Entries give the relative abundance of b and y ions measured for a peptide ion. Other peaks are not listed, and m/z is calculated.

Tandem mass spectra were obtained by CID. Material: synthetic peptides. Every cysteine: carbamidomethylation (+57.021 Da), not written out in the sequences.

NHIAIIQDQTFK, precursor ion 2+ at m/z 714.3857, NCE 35
m/z=252.11; rel=29; annotation=b2
m/z=294.18; rel=2; annotation=y2
m/z=365.19; rel=37; annotation=b3
m/z=395.23; rel=4; annotation=y3
m/z=436.23; rel=21; annotation=b4
m/z=440.23; rel=1; annotation=y7²⁺
m/z=453.25; rel=1; annotation=b8²⁺
m/z=496.77; rel=1; annotation=y8²⁺
m/z=517.27; rel=1; annotation=b9²⁺
m/z=523.29; rel=11; annotation=y4
m/z=532.29; rel=11; annotation=y9²⁺
m/z=549.31; rel=24; annotation=b5
m/z=638.31; rel=13; annotation=y5
m/z=641.33; rel=1; annotation=b11²⁺
m/z=657.36; rel=14; annotation=y11²⁺
m/z=662.40; rel=20; annotation=b6
m/z=766.37; rel=27; annotation=y6
m/z=790.46; rel=6; annotation=b7
m/z=879.46; rel=54; annotation=y7
m/z=905.48; rel=9; annotation=b8
m/z=992.54; rel=38; annotation=y8
m/z=1033.54; rel=4; annotation=b9
m/z=1063.58; rel=100; annotation=y9
m/z=1134.59; rel=3; annotation=b10
m/z=1176.66; rel=47; annotation=y10
m/z=1281.66; rel=2; annotation=b11
m/z=1313.72; rel=1; annotation=y11

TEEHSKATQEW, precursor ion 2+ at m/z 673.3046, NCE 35
m/z=205.10; rel=6; annotation=y1
m/z=231.10; rel=11; annotation=b2
m/z=334.14; rel=9; annotation=y2
m/z=356.67; rel=1; annotation=b6²⁺
m/z=360.14; rel=11; annotation=b3
m/z=392.19; rel=1; annotation=b7²⁺
m/z=425.21; rel=9; annotation=y7²⁺
m/z=442.71; rel=2; annotation=b8²⁺
m/z=462.20; rel=6; annotation=y3
m/z=493.74; rel=25; annotation=y8²⁺
m/z=497.20; rel=24; annotation=b4
m/z=506.74; rel=7; annotation=b9²⁺
m/z=558.26; rel=42; annotation=y9²⁺
m/z=563.25; rel=42; annotation=y4
m/z=571.26; rel=100; annotation=b10²⁺
m/z=584.23; rel=24; annotation=b5
m/z=622.78; rel=5; annotation=y10²⁺
m/z=634.28; rel=11; annotation=y5
m/z=712.33; rel=15; annotation=b6
m/z=762.38; rel=16; annotation=y6
m/z=783.36; rel=16; annotation=b7
m/z=849.41; rel=44; annotation=y7
m/z=884.41; rel=13; annotation=b8
m/z=986.47; rel=23; annotation=y8
m/z=1012.47; rel=36; annotation=b9
m/z=1115.51; rel=7; annotation=y9
m/z=1141.51; rel=12; annotation=b10

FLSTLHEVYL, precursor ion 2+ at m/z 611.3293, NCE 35
m/z=261.16; rel=12; annotation=b2
m/z=295.17; rel=60; annotation=y2
m/z=348.19; rel=2; annotation=b3
m/z=350.19; rel=1; annotation=b6²⁺
m/z=387.21; rel=1; annotation=y6²⁺
m/z=394.23; rel=1; annotation=y3
m/z=449.24; rel=1; annotation=b4
m/z=464.25; rel=4; annotation=b8²⁺
m/z=481.25; rel=4; annotation=y8²⁺
m/z=523.28; rel=8; annotation=y4
m/z=537.80; rel=1; annotation=y9²⁺
m/z=545.78; rel=51; annotation=b9²⁺
m/z=562.32; rel=4; annotation=b5
m/z=660.34; rel=6; annotation=y5
m/z=699.38; rel=6; annotation=b6
m/z=773.42; rel=4; annotation=y6
m/z=828.43; rel=3; annotation=b7
m/z=874.47; rel=3; annotation=y7
m/z=927.49; rel=100; annotation=b8
m/z=961.50; rel=33; annotation=y8
m/z=1074.58; rel=1; annotation=y9
m/z=1090.56; rel=29; annotation=b9

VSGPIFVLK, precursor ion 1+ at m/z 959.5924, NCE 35
m/z=341.18; rel=2; annotation=b4
m/z=359.27; rel=15; annotation=y3
m/z=454.27; rel=10; annotation=b5
m/z=506.33; rel=58; annotation=y4
m/z=601.33; rel=84; annotation=b6
m/z=619.42; rel=3; annotation=y5
m/z=700.40; rel=92; annotation=b7
m/z=716.47; rel=37; annotation=y6
m/z=773.49; rel=100; annotation=y7
m/z=813.49; rel=80; annotation=b8
m/z=860.52; rel=24; annotation=y8

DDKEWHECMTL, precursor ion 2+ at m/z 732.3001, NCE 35
m/z=231.06; rel=1; annotation=b2
m/z=233.15; rel=4; annotation=y2
m/z=359.16; rel=5; annotation=b3
m/z=364.19; rel=2; annotation=y3
m/z=406.17; rel=1; annotation=b6²⁺
m/z=470.69; rel=10; annotation=b7²⁺
m/z=488.20; rel=16; annotation=b4
m/z=524.22; rel=9; annotation=y4
m/z=550.71; rel=6; annotation=b8²⁺
m/z=553.23; rel=5; annotation=y8²⁺
m/z=616.23; rel=26; annotation=b9²⁺
m/z=617.27; rel=35; annotation=y9²⁺
m/z=653.26; rel=14; annotation=y5
m/z=666.75; rel=100; annotation=b10²⁺
m/z=674.28; rel=84; annotation=b5
m/z=674.79; rel=84; annotation=y10²⁺
m/z=790.32; rel=27; annotation=y6
m/z=811.34; rel=30; annotation=b6
m/z=940.38; rel=20; annotation=b7
m/z=976.40; rel=13; annotation=y7
m/z=1100.41; rel=8; annotation=b8
m/z=1105.44; rel=11; annotation=y8
m/z=1231.45; rel=14; annotation=b9
m/z=1233.54; rel=2; annotation=y9
m/z=1332.50; rel=2; annotation=b10

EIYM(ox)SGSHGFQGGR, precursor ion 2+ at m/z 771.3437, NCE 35
m/z=232.14; rel=1; annotation=y2
m/z=243.13; rel=2; annotation=b2
m/z=289.16; rel=13; annotation=y3
m/z=379.69; rel=1; annotation=y7²⁺
m/z=406.20; rel=3; annotation=b3
m/z=417.22; rel=18; annotation=y4
m/z=423.20; rel=1; annotation=y8²⁺
m/z=461.19; rel=1; annotation=b8²⁺
m/z=495.23; rel=12; annotation=y10²⁺
m/z=553.23; rel=2; annotation=b4
m/z=563.24; rel=1; annotation=b10²⁺
m/z=564.29; rel=15; annotation=y5
m/z=568.75; rel=21; annotation=y11²⁺
m/z=621.31; rel=66; annotation=y6
m/z=627.27; rel=1; annotation=b11²⁺
m/z=640.26; rel=3; annotation=b5
m/z=650.28; rel=100; annotation=y12²⁺
m/z=655.78; rel=1; annotation=b12²⁺
m/z=684.29; rel=1; annotation=b13²⁺
m/z=697.29; rel=4; annotation=b6
m/z=706.82; rel=23; annotation=y13²⁺
m/z=758.37; rel=42; annotation=y7
m/z=784.32; rel=1; annotation=b7
m/z=845.40; rel=16; annotation=y8
m/z=902.42; rel=32; annotation=y9
m/z=921.38; rel=19; annotation=b8
m/z=978.40; rel=8; annotation=b9
m/z=989.45; rel=53; annotation=y10
m/z=1125.47; rel=14; annotation=b10
m/z=1136.49; rel=12; annotation=y11
m/z=1253.53; rel=14; annotation=b11
m/z=1299.55; rel=5; annotation=y12
m/z=1310.55; rel=3; annotation=b12
m/z=1367.57; rel=3; annotation=b13

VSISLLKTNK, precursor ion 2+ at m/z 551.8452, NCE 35
m/z=187.11; rel=7; annotation=b2
m/z=261.16; rel=5; annotation=y2
m/z=300.19; rel=3; annotation=b3
m/z=302.19; rel=1; annotation=y5²⁺
m/z=358.74; rel=3; annotation=y6²⁺
m/z=362.20; rel=29; annotation=y3
m/z=371.25; rel=1; annotation=b7²⁺
m/z=387.22; rel=10; annotation=b4
m/z=402.25; rel=14; annotation=y7²⁺
m/z=458.79; rel=100; annotation=y8²⁺
m/z=490.30; rel=31; annotation=y4
m/z=500.31; rel=9; annotation=b5
m/z=502.31; rel=94; annotation=y9²⁺
m/z=603.38; rel=60; annotation=y5
m/z=613.39; rel=5; annotation=b6
m/z=716.47; rel=33; annotation=y6
m/z=741.49; rel=6; annotation=b7
m/z=803.50; rel=99; annotation=y7
m/z=842.53; rel=9; annotation=b8
m/z=916.58; rel=26; annotation=y8
m/z=956.58; rel=14; annotation=b9
m/z=1003.61; rel=6; annotation=y9

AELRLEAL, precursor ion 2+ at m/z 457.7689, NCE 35
m/z=132.10; rel=8; annotation=y1
m/z=201.09; rel=27; annotation=b2
m/z=203.14; rel=48; annotation=y2
m/z=235.64; rel=1; annotation=b4²⁺
m/z=292.18; rel=1; annotation=b5²⁺
m/z=301.19; rel=1; annotation=y5²⁺
m/z=314.17; rel=10; annotation=b3
m/z=332.18; rel=4; annotation=y3
m/z=356.70; rel=4; annotation=b6²⁺
m/z=357.73; rel=2; annotation=y6²⁺
m/z=392.22; rel=59; annotation=b7²⁺
m/z=422.25; rel=4; annotation=y7²⁺
m/z=445.27; rel=7; annotation=y4
m/z=470.27; rel=13; annotation=b4
m/z=583.36; rel=17; annotation=b5
m/z=601.37; rel=15; annotation=y5
m/z=712.40; rel=100; annotation=b6
m/z=714.45; rel=66; annotation=y6
m/z=783.44; rel=97; annotation=b7
m/z=843.49; rel=1; annotation=y7

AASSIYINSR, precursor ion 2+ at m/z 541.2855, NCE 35
m/z=175.12; rel=1; annotation=y1
m/z=230.11; rel=2; annotation=b3
m/z=262.15; rel=3; annotation=y2
m/z=317.15; rel=2; annotation=b4
m/z=376.19; rel=16; annotation=y3
m/z=383.22; rel=2; annotation=y6²⁺
m/z=426.73; rel=2; annotation=y7²⁺
m/z=430.23; rel=29; annotation=b5
m/z=470.25; rel=20; annotation=y8²⁺
m/z=489.28; rel=22; annotation=y4
m/z=505.77; rel=2; annotation=y9²⁺
m/z=593.29; rel=8; annotation=b6
m/z=652.34; rel=100; annotation=y5
m/z=706.38; rel=8; annotation=b7
m/z=765.43; rel=11; annotation=y6
m/z=820.42; rel=3; annotation=b8
m/z=852.46; rel=7; annotation=y7
m/z=907.45; rel=1; annotation=b9
m/z=939.49; rel=8; annotation=y8
m/z=1010.53; rel=1; annotation=y9

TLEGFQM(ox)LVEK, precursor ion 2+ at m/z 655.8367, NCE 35
m/z=215.14; rel=15; annotation=b2
m/z=276.16; rel=14; annotation=y2
m/z=318.18; rel=1; annotation=y5²⁺
m/z=344.18; rel=13; annotation=b3
m/z=375.22; rel=12; annotation=y3
m/z=382.20; rel=1; annotation=y6²⁺
m/z=401.20; rel=2; annotation=b4
m/z=455.74; rel=2; annotation=y7²⁺
m/z=484.25; rel=1; annotation=y8²⁺
m/z=488.31; rel=10; annotation=y4
m/z=548.77; rel=100; annotation=y9²⁺
m/z=605.31; rel=5; annotation=y10²⁺
m/z=635.34; rel=12; annotation=y5
m/z=676.33; rel=3; annotation=b6
m/z=763.40; rel=24; annotation=y6
m/z=823.37; rel=4; annotation=b7
m/z=910.47; rel=10; annotation=y7
m/z=936.45; rel=7; annotation=b8
m/z=967.49; rel=65; annotation=y8
m/z=1035.52; rel=16; annotation=b9
m/z=1096.53; rel=49; annotation=y9
m/z=1164.56; rel=10; annotation=b10
m/z=1209.62; rel=1; annotation=y10

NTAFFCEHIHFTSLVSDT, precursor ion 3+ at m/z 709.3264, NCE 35
m/z=216.10; rel=18; annotation=b2
m/z=235.09; rel=9; annotation=y2
m/z=287.14; rel=13; annotation=b3
m/z=322.12; rel=18; annotation=y3
m/z=421.19; rel=9; annotation=y4
m/z=434.20; rel=11; annotation=b4
m/z=503.75; rel=5; annotation=y9²⁺
m/z=504.21; rel=3; annotation=b8²⁺
m/z=534.28; rel=4; annotation=y5
m/z=560.29; rel=14; annotation=y10²⁺
m/z=581.27; rel=10; annotation=b5
m/z=629.28; rel=24; annotation=b10²⁺
m/z=693.34; rel=25; annotation=y12²⁺
m/z=702.81; rel=3; annotation=b11²⁺
m/z=722.36; rel=5; annotation=y7
m/z=741.30; rel=5; annotation=b6
m/z=753.34; rel=8; annotation=b12²⁺
m/z=773.35; rel=6; annotation=y13²⁺
m/z=796.85; rel=12; annotation=b13²⁺
m/z=853.39; rel=55; annotation=b14²⁺
m/z=869.43; rel=1; annotation=y8
m/z=870.35; rel=9; annotation=b7
m/z=920.42; rel=63; annotation=y15²⁺
m/z=955.94; rel=100; annotation=y16²⁺
m/z=1006.46; rel=9; annotation=y17²⁺
m/z=1006.48; rel=9; annotation=y9
m/z=1007.40; rel=6; annotation=b8
m/z=1119.57; rel=1; annotation=y10
m/z=1120.49; rel=4; annotation=b9
m/z=1257.55; rel=1; annotation=b10